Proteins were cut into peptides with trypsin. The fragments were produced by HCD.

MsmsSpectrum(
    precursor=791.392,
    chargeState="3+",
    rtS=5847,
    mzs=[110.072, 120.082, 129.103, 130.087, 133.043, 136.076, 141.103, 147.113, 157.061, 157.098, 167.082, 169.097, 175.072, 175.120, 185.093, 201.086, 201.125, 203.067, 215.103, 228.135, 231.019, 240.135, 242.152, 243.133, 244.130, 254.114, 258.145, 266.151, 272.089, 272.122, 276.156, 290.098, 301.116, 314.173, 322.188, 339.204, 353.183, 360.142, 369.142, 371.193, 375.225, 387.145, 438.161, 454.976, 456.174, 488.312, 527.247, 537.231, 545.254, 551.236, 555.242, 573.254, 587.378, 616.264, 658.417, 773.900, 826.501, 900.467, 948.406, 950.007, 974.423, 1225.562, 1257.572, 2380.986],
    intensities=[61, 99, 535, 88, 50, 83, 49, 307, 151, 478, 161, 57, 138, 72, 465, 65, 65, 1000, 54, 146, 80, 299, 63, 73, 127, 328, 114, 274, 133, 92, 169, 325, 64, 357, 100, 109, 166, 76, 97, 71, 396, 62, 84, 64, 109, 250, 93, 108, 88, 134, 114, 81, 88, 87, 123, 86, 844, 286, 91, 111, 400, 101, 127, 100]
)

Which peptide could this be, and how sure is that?
SDSPSVGETERNSAEPAAVIVEK
Posterior probability: 99%

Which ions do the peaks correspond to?
y1-H2O at 129.103, y1-NH3 at 130.087, int(PA-CO) at 141.103, y1 at 147.113, int(VG) at 157.098, int(SP-H2O) at 167.082, int(PA) at 169.097, a2 at 175.072, int(SP) at 185.093, int(AE) at 201.086, b2 at 203.067, int(PAA) at 240.135, int(AAV) at 242.152, int(SVG) at 244.130, y2-H2O at 258.145, b3-H2O at 272.089, y2 at 276.156, b3 at 290.098, int(PAAV) at 339.204, int(ETE) at 360.142, b4-H2O at 369.142, int(SPSV) at 371.193, y3 at 375.225, b4 at 387.145, b5-H2O at 456.174, y4 at 488.312, a6 at 545.254, b6-H2O at 555.242, b6 at 573.254, y5 at 587.378, y6 at 658.417, y8 at 826.501, y17++ at 900.467, y18++ at 950.007

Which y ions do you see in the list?
y1, y2, y3, y4, y5, y6, y8, y17 and y18.

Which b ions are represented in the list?
b2, b3, b4 and b6.

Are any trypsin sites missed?
1 (after R11).